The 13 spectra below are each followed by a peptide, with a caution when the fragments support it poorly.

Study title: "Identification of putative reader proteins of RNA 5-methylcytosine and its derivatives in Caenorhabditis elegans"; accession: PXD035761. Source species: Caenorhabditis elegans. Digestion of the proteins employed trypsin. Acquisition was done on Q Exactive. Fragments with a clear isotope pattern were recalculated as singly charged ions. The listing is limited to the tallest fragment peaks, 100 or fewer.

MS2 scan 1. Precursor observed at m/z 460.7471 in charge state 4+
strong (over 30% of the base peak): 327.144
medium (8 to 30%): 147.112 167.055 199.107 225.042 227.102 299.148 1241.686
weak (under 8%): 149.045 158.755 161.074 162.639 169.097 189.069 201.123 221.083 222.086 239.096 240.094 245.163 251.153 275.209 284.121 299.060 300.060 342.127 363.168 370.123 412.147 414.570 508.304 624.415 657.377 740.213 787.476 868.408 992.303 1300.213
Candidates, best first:
#1 GMAPELPEDLYHLVKK 90%
PTMs: none
Molecular formula: C84H134N20O24S
Calculated monoisotopic mass: 1838.9601 Da
Explained intensity: 20%
Assignments: y1 at 147.112, y2 at 275.209, y5 at 624.415, y6 at 787.476, y8²⁺ at 508.304, y10 at 1241.686, y10³⁺ at 414.570, b2 at 189.069, a2 at 161.074

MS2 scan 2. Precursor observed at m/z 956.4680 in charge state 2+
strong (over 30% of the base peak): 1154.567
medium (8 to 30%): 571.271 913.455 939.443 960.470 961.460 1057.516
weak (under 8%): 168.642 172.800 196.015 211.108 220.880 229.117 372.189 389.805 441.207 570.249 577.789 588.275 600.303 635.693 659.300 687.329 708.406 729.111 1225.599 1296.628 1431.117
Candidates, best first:
#1 VESAASAAAPPPPPSSSSSSK 90%
PTMs: none
Molecular formula: C80H130N22O32
Calculated monoisotopic mass: 1910.9222 Da
Explained intensity: 66%
Assignments: y10 at 960.470, y11 at 1057.516, y12 at 1154.567, y12²⁺ at 577.789, y13 at 1225.599, y14 at 1296.628, b2 at 229.117, b8 at 687.329, b2-H2O at 211.108

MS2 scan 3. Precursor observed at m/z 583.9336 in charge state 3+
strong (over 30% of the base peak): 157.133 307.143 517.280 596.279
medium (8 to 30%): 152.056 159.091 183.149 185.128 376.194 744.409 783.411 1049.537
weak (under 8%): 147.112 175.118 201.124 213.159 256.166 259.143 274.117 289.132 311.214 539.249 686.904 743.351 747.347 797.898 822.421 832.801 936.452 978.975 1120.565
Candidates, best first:
#1 LVSWYDNEFGYSNR 90%
PTMs: none
Molecular formula: C80H108N20O25
Calculated monoisotopic mass: 1748.7794 Da
Explained intensity: 17%
Assignments: y1 at 175.118, y3 at 376.194, y4 at 539.249, y5 at 596.279, y6 at 743.351, b2 at 213.159, W immonium at 159.091

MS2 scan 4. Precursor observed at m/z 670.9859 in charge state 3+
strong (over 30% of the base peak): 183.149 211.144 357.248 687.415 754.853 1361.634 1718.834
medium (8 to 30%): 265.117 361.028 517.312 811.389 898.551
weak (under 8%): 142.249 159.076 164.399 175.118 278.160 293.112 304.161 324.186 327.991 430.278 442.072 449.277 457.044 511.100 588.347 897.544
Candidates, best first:
#1 YEPLFPYFAYMREER 90%
PTMs: none
Molecular formula: C96H131N21O25S
Calculated monoisotopic mass: 2009.9346 Da
Explained intensity: 59%
Assignments: y1 at 175.118, y2 at 304.161, y10 at 1361.634, y11²⁺ at 754.853, y12²⁺ at 811.389, y13 at 1718.834, b2 at 293.112, a2 at 265.117, int PL-CO at 183.149, int PL at 211.144

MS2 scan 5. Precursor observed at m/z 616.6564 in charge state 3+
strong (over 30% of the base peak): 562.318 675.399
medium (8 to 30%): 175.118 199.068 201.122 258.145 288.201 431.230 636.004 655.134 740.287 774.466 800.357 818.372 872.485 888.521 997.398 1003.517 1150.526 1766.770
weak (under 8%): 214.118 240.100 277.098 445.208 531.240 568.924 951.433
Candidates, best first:
#1 ISVM(ox)GGEQAANVLSTVQK 90%
PTMs: oxidation on M4
Molecular formula: C77H134N22O28S
Calculated monoisotopic mass: 1846.9459 Da
Explained intensity: 56%
Assignments: y5 at 562.318, y6 at 675.399, y7 at 774.466, y8 at 888.521, b2 at 201.122, b8 at 818.372, y2-NH3 at 258.145, b8-H2O at 800.357, int NV at 214.118

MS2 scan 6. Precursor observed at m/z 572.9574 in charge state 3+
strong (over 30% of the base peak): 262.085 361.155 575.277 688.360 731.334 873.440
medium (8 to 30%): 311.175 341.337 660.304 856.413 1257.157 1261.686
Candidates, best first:
#1 M(ox)NVLADALNAINNAEK 90%
PTMs: oxidation on M1
Molecular formula: C71H121N21O26S
Calculated monoisotopic mass: 1715.8512 Da
Explained intensity: 83%
Assignments: y5 at 575.277, y6 at 688.360, y8 at 873.440, b2 at 262.085, b3 at 361.155, b6 at 660.304, b7 at 731.334, y8-NH3 at 856.413

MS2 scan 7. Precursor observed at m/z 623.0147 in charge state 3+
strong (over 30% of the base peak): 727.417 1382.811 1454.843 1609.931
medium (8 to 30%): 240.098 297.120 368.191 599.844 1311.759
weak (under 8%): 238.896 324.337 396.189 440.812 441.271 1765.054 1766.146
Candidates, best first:
#1 EQGVAALWRGNLANVIR 90%
PTMs: none
Molecular formula: C82H135N27O23
Calculated monoisotopic mass: 1866.0224 Da
Explained intensity: 72%
Assignments: y10²⁺ at 599.844, y11 at 1311.759, y12 at 1382.811, y13²⁺ at 727.417, y15 at 1609.931, b2-H2O at 240.098, b3-H2O at 297.120, b4-H2O at 396.189

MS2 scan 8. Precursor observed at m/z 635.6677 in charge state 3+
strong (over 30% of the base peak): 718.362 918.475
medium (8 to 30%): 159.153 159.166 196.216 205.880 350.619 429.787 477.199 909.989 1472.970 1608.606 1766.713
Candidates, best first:
#1 IDTM(ox)IVQAVSLLDDLDK 60%
#2 something else 40%
Assignments: y6 at 718.362, y8 at 918.475, b4 at 477.199

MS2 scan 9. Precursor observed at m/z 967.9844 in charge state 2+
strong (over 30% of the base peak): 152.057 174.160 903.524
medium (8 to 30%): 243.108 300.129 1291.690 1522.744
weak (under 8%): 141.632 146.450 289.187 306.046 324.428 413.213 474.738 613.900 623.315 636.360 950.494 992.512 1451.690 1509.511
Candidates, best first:
#1 NQGLAC(cam)ATSEPGITFVAAK 90%
PTMs: carbamidomethylation on C6
Molecular formula: C83H135N23O28S
Calculated monoisotopic mass: 1933.9568 Da
Explained intensity: 35%
Assignments: y3 at 289.187, y6 at 636.360, y9 at 903.524, y13 at 1291.690, y15 at 1522.744, b2 at 243.108, b3 at 300.129, b4 at 413.213

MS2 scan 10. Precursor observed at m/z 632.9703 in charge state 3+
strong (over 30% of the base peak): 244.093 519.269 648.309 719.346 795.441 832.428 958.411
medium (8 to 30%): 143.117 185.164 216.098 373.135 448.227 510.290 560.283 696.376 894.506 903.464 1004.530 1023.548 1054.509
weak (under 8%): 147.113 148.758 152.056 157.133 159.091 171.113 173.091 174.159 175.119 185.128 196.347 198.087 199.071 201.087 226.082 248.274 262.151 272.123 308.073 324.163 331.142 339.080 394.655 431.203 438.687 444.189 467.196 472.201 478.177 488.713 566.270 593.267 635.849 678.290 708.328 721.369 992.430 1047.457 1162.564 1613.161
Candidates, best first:
#1 AVC(cam)M(ox)LSNTTAIAEAWSR 99%
PTMs: carbamidomethylation on C3 and oxidation on M4
Molecular formula: C79H129N23O27S2
Calculated monoisotopic mass: 1895.8870 Da
Explained intensity: 52%
Assignments: y1 at 175.119, y2 at 262.151, y3 at 448.227, y4 at 519.269, y5 at 648.309, y6 at 719.346, y7 at 832.428, y8 at 903.464, b2 at 171.113, b3 at 331.142, b4 at 478.177, b6 at 678.290, y3-NH3 at 431.203, b10-H2O at 1047.457, a2 at 143.117, int AI-CO at 157.133, int TA at 173.091, int AI at 185.128, int NT-H2O at 198.087, int AE at 201.087, int NT at 216.098, int AEA at 272.123, int C(cam)M(ox) at 308.073, W immonium at 159.091

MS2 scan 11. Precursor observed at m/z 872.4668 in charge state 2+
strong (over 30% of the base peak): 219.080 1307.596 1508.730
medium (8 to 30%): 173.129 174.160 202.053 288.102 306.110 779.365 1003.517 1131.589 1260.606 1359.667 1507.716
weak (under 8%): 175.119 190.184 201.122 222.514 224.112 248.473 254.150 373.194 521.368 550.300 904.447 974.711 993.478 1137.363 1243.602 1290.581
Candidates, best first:
#1 LASIVEQVSELQQSGR 90%
PTMs: none
Molecular formula: C73H126N22O27
Calculated monoisotopic mass: 1742.9163 Da
Explained intensity: 17%
Assignments: y1 at 175.119, y8 at 904.447, y9 at 1003.517, y10 at 1131.589, y11 at 1260.606, y12 at 1359.667, y11-NH3 at 1243.602, b3-H2O at 254.150

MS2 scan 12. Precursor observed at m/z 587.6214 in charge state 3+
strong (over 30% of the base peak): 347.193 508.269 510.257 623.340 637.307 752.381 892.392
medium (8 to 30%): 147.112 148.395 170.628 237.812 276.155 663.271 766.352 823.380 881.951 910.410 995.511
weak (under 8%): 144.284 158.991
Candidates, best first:
#1 RFGFEEGSVELYAEK 99%
PTMs: none
Molecular formula: C80H117N19O26
Calculated monoisotopic mass: 1759.8417 Da
Explained intensity: 90%
Assignments: y1 at 147.112, y2 at 276.155, y3 at 347.193, y4 at 510.257, y5 at 623.340, y6 at 752.381, y9 at 995.511, b4 at 508.269, b5 at 637.307, b6 at 766.352, b7 at 823.380, b8 at 910.410, b8-H2O at 892.392

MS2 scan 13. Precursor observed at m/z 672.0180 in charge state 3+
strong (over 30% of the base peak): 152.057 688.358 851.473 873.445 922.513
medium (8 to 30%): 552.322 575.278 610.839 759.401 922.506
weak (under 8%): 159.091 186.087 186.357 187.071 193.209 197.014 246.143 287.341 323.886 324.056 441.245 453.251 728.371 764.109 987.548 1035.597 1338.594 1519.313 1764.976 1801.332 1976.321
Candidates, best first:
#1 (ac)-VRM(ox)NVLADALNAINNAEK 60%
#2 something else 40%
Assignments: y5 at 575.278, y6 at 688.358, y7 at 759.401, y8 at 873.445